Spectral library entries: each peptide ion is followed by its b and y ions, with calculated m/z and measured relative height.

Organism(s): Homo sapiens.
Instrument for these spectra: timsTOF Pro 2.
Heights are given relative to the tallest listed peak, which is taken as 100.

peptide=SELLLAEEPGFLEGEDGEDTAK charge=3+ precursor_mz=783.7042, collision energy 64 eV
mass=217.08, height=100 "b2"
mass=218.15, height=71 "y2"
mass=319.20, height=22 "y3"
mass=330.17, height=75 "b3"
mass=434.22, height=58 "y4"
mass=443.25, height=49 "b4"
mass=556.33, height=43 "b5"
mass=582.26, height=76 "y11(2+)"
mass=620.29, height=9 "y6"
mass=627.37, height=55 "b6"
mass=735.32, height=30 "y7"
mass=756.41, height=27 "b7"
mass=885.46, height=46 "b8"
mass=921.38, height=41 "y9"
mass=1050.42, height=47 "y10"
mass=1163.51, height=87 "y11"
mass=1310.57, height=19 "y12"
mass=1367.60, height=34 "y13"
mass=1464.65, height=50 "y14"

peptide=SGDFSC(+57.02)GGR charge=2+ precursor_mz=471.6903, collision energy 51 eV
mass=175.12, height=63 "y1"
mass=260.09, height=61 "b3"
mass=449.19, height=93 "y4"
mass=536.22, height=100 "y5"
mass=683.29, height=40 "y6"
mass=798.32, height=29 "y7"
mass=855.34, height=22 "y8"

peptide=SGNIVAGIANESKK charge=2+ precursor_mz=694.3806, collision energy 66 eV
mass=259.10, height=52 "b3"
mass=362.24, height=44 "y3"
mass=372.19, height=26 "b4"
mass=471.26, height=29 "b5"
mass=491.28, height=17 "y4"
mass=605.33, height=19 "y5"
mass=676.36, height=32 "y6"
mass=789.45, height=27 "y7"
mass=846.47, height=70 "y8"
mass=917.51, height=100 "y9"
mass=1016.57, height=30 "y10"
mass=1129.66, height=31 "y11"

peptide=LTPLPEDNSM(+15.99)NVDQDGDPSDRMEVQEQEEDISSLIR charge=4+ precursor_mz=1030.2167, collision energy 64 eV
mass=425.28, height=58 "b4"
mass=688.44, height=53 "y6"
mass=803.46, height=41 "y7"
mass=880.44, height=52 "b8"
mass=1131.04, height=100 "y19(2+)"
mass=1465.13, height=34 "b26(2+)"

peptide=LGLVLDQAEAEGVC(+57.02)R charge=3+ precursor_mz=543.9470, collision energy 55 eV
mass=171.11, height=21 "b2"
mass=284.20, height=46 "b3"
mass=335.15, height=55 "y2"
mass=383.27, height=41 "b4"
mass=491.24, height=100 "y4"
mass=620.28, height=70 "y5"
mass=691.32, height=69 "y6"
mass=820.36, height=46 "y7"
mass=891.40, height=61 "y8"
mass=1019.46, height=19 "y9"
mass=1134.48, height=56 "y10"
mass=1247.57, height=31 "y11"

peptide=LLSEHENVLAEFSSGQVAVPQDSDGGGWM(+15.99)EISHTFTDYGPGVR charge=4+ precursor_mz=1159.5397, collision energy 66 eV
mass=428.26, height=95 "y4"
mass=580.31, height=57 "b5"
mass=618.32, height=75 "b11(2+)"
mass=648.35, height=79 "y6"
mass=709.35, height=92 "b6"
mass=735.37, height=57 "b13(2+)"
mass=823.39, height=35 "b7"
mass=864.42, height=12 "y8"
mass=871.42, height=61 "b16(2+)"
mass=922.46, height=100 "b8"
mass=956.48, height=38 "b18(2+)"
mass=1011.49, height=23 "y9"
mass=1035.55, height=39 "b9"
mass=1106.58, height=45 "b10"
mass=1112.54, height=21 "y10"
mass=1235.63, height=29 "b11"
mass=1305.62, height=50 "b25(2+)"
mass=1313.07, height=49 "y24(2+)"
mass=1336.63, height=22 "y12"
mass=1382.70, height=9 "b12"
mass=1398.12, height=33 "y26(2+)"
mass=1578.75, height=14 "y14"
mass=1613.78, height=23 "b15"
mass=1741.84, height=45 "b16"

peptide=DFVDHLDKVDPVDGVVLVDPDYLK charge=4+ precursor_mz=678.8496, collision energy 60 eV
mass=263.10, height=58 "b2"
mass=362.17, height=47 "b3"
mass=423.26, height=56 "y3"
mass=477.20, height=100 "b4"
mass=538.29, height=44 "y4"
mass=592.78, height=60 "b10(2+)"
mass=614.26, height=16 "b5"
mass=635.34, height=17 "y5"
mass=641.31, height=44 "b11(2+)"
mass=690.84, height=51 "b12(2+)"
mass=727.34, height=9 "b6"
mass=748.36, height=57 "b13(2+)"
mass=750.37, height=40 "y6"
mass=776.87, height=52 "b14(2+)"
mass=842.37, height=60 "b7"
mass=849.44, height=44 "y7"
mass=962.52, height=9 "y8"
mass=1184.56, height=40 "b10"
mass=1225.64, height=19 "y22(2+)"
mass=1380.68, height=21 "b12"

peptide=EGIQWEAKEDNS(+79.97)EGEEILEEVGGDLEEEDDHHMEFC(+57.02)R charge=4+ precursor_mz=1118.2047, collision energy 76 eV
mass=175.12, height=12 "y1"
mass=300.16, height=50 "b3"
mass=335.15, height=51 "y2"
mass=428.21, height=51 "b4"
mass=440.18, height=61 "y6(2+)"
mass=482.22, height=52 "y3"
mass=508.71, height=46 "y7(2+)"
mass=611.26, height=100 "y4"
mass=614.29, height=46 "b5"
mass=623.74, height=59 "y9(2+)"
mass=742.30, height=88 "y5"
mass=743.34, height=32 "b6"
mass=752.78, height=19 "y11(2+)"
mass=814.37, height=28 "b7"
mass=817.30, height=39 "y12(2+)"
mass=827.33, height=56 "b14(2+)"
mass=873.85, height=27 "y13(2+)"
mass=879.36, height=41 "y6"
mass=891.85, height=25 "b15(2+)"
mass=931.36, height=33 "y14(2+)"
mass=942.47, height=16 "b8"
mass=956.37, height=34 "b16(2+)"
mass=959.87, height=57 "y15(2+)"
mass=988.38, height=90 "y16(2+)"
mass=1012.91, height=31 "b17(2+)"
mass=1016.42, height=49 "y7"
mass=1037.92, height=29 "y17(2+)"
mass=1069.45, height=43 "b18(2+)"
mass=1071.51, height=6 "b9"
mass=1102.44, height=58 "y18(2+)"
mass=1131.45, height=35 "y8"
mass=1166.96, height=57 "y19(2+)"
mass=1186.54, height=12 "b10"
mass=1198.49, height=45 "b20(2+)"
mass=1223.50, height=56 "y20(2+)"
mass=1246.47, height=30 "y9"
mass=1280.04, height=29 "y21(2+)"
mass=1300.58, height=27 "b11"
mass=1344.56, height=14 "y22(2+)"
mass=1375.52, height=7 "y10"
mass=1437.60, height=27 "y24(2+)"
mass=1467.58, height=6 "b12"
mass=1504.56, height=12 "y11"
mass=1633.60, height=18 "y12"
mass=1642.64, height=41 "y27(2+)"
mass=1653.64, height=6 "b14"
mass=1727.70, height=14 "b30(2+)"
mass=1746.68, height=15 "y13"
mass=1782.69, height=18 "b15"
mass=1911.73, height=15 "b16"
mass=1975.75, height=8 "y16"

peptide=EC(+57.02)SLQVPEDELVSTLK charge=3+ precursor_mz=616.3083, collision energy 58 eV
mass=377.11, height=27 "b3"
mass=448.28, height=66 "y4"
mass=490.20, height=58 "b4"
mass=547.34, height=12 "y5"
mass=618.26, height=100 "b5"
mass=660.43, height=33 "y6"
mass=717.32, height=52 "b6"
mass=789.47, height=48 "y7"
mass=904.50, height=84 "y8"
mass=1033.54, height=57 "y9"
mass=1130.59, height=36 "y10"

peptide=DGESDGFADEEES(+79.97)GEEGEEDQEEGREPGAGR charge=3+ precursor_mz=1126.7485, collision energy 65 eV
mass=232.14, height=19 "y2"
mass=302.10, height=37 "b3"
mass=303.18, height=3 "y3"
mass=360.20, height=11 "y4"
mass=371.70, height=17 "y7(2+)"
mass=389.13, height=29 "b4"
mass=400.21, height=22 "y8(2+)"
mass=457.25, height=51 "y5"
mass=464.73, height=15 "y9(2+)"
mass=504.16, height=21 "b5"
mass=529.25, height=15 "y10(2+)"
mass=561.18, height=23 "b6"
mass=586.29, height=22 "y6"
mass=593.28, height=100 "y11(2+)"
mass=650.80, height=32 "y12(2+)"
mass=708.25, height=32 "b7"
mass=715.32, height=15 "y13(2+)"
mass=742.40, height=7 "y7"
mass=779.28, height=35 "b8"
mass=779.84, height=11 "y14(2+)"
mass=799.42, height=26 "y8"
mass=808.35, height=31 "y15(2+)"
mass=872.87, height=26 "y16(2+)"
mass=894.31, height=11 "b9"
mass=928.46, height=11 "y9"
mass=937.39, height=9 "y17(2+)"
mass=965.90, height=14 "y18(2+)"
mass=1023.35, height=15 "b10"
mass=1049.40, height=11 "y19(2+)"
mass=1057.50, height=4 "y10"
mass=1113.92, height=23 "y20(2+)"
mass=1152.40, height=4 "b11"
mass=1178.45, height=12 "y21(2+)"
mass=1185.56, height=5 "y11"
mass=1242.97, height=11 "y22(2+)"
mass=1281.44, height=6 "b12"
mass=1300.48, height=14 "y23(2+)"
mass=1300.59, height=4 "y12"
mass=1336.00, height=21 "y24(2+)"
mass=1409.53, height=27 "y25(2+)"
mass=1429.63, height=6 "y13"
mass=1438.04, height=14 "y26(2+)"
mass=1448.44, height=7 "b13"
mass=1461.50, height=13 "b26(2+)"
mass=1495.56, height=13 "y27(2+)"
mass=1538.53, height=10 "b28(2+)"
mass=1539.07, height=14 "y28(2+)"
mass=1574.05, height=12 "b29(2+)"
mass=1602.56, height=8 "b30(2+)"
mass=1603.59, height=19 "y29(2+)"
mass=1634.50, height=5 "b15"
mass=1763.54, height=5 "b16"
mass=1949.61, height=4 "b18"

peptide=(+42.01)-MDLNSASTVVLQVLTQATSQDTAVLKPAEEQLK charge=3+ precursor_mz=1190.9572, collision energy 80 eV
mass=402.17, height=38 "b3"
mass=517.30, height=20 "y4"
mass=603.24, height=41 "b5"
mass=674.28, height=30 "b6"
mass=717.38, height=29 "y6"
mass=814.43, height=35 "y7"
mass=1029.54, height=8 "y19(2+)"
mass=1086.08, height=70 "y20(2+)"
mass=1135.62, height=51 "y21(2+)"
mass=1199.64, height=44 "y22(2+)"
mass=1305.72, height=41 "y24(2+)"
mass=1355.26, height=54 "y25(2+)"
mass=1449.30, height=100 "y27(2+)"
mass=1484.81, height=26 "y28(2+)"

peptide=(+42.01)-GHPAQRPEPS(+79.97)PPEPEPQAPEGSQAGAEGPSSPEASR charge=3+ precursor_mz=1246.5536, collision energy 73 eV
mass=333.19, height=15 "y3"
mass=444.21, height=60 "y9(2+)"
mass=458.23, height=82 "b8(2+)"
mass=544.25, height=24 "y11(2+)"
mass=590.25, height=17 "b10(2+)"
mass=646.32, height=22 "y6"
mass=672.31, height=54 "y14(2+)"
mass=687.30, height=65 "b12(2+)"
mass=733.35, height=34 "y7"
mass=751.82, height=61 "b13(2+)"
mass=786.40, height=39 "b7"
mass=800.35, height=14 "b14(2+)"
mass=830.40, height=14 "y8"
mass=857.39, height=100 "y18(2+)"
mass=887.42, height=20 "y9"
mass=892.91, height=47 "y19(2+)"
mass=913.40, height=36 "b16(2+)"
mass=915.44, height=16 "b8"
mass=977.43, height=73 "b17(2+)"
mass=1012.95, height=52 "b18(2+)"
mass=1061.47, height=85 "b19(2+)"
mass=1069.98, height=89 "y22(2+)"
mass=1087.50, height=58 "y11"
mass=1125.99, height=49 "b20(2+)"
mass=1144.52, height=41 "y12"
mass=1154.51, height=25 "b21(2+)"
mass=1215.56, height=8 "y13"
mass=1361.60, height=8 "b26(2+)"
mass=1373.60, height=36 "b12"
mass=1454.63, height=40 "b28(2+)"
mass=1502.64, height=27 "b13"
mass=1525.16, height=39 "y30(2+)"
mass=1546.67, height=32 "b30(2+)"
mass=1599.70, height=15 "b14"
mass=1713.77, height=79 "y18"
mass=1728.74, height=8 "b15"
mass=1784.80, height=18 "y19"
mass=1819.81, height=15 "y35(2+)"
mass=1953.85, height=16 "b17"

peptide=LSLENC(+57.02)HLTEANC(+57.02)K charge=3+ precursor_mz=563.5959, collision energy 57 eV
mass=307.14, height=73 "y2"
mass=421.19, height=100 "y3"
mass=486.73, height=99 "y8(2+)"
mass=492.22, height=61 "y4"
mass=621.27, height=60 "y5"
mass=623.77, height=94 "y10(2+)"
mass=722.31, height=29 "y6"
mass=835.40, height=67 "y7"
mass=972.46, height=48 "y8"